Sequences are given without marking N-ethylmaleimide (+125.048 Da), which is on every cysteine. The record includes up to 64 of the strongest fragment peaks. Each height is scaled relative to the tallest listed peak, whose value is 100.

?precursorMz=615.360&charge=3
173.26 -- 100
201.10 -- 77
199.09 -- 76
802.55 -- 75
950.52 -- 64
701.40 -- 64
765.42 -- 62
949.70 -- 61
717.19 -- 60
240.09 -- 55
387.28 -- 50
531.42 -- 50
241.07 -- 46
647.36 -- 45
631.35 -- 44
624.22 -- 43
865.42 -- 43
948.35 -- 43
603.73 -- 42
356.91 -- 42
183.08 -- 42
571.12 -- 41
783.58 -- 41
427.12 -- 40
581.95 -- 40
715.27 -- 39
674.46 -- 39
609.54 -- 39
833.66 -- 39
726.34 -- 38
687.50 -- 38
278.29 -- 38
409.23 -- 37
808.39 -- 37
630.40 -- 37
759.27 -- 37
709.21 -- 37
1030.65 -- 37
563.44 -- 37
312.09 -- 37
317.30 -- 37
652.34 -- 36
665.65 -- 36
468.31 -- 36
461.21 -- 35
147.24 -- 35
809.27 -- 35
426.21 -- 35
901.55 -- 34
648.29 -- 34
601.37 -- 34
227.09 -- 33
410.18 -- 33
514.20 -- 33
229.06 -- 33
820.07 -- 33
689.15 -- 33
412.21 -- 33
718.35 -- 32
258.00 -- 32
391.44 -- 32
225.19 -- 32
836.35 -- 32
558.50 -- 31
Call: QQAVQLNIFTAVLSALK (firm, 99%)
Mods: none | Monoisotopic mass: 1843.0567 Da | Intensity explained: 16% | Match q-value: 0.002 | Order not shown by the fragments: Q1-A3, Q5-I8, L13-L16
Fragment matches: 147.24 is y1 | 531.42 is y5 | 630.40 is y6 | 701.40 is y7 | 802.55 is y8 | 949.70 is y9 | 759.27 is y14++ | 427.12 is b4 | 609.54 is prec-H2O+++

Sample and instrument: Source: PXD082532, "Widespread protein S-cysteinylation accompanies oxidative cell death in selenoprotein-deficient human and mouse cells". The study's record names Homo sapiens and Mus musculus. Sample details: extract: in-gel tryptic digest. Digestion was done with trypsin. Instrument and fragmentation method: Orbitrap Fusion Lumos, HCD. Expect fragment mass errors of up to 0.5 m/z.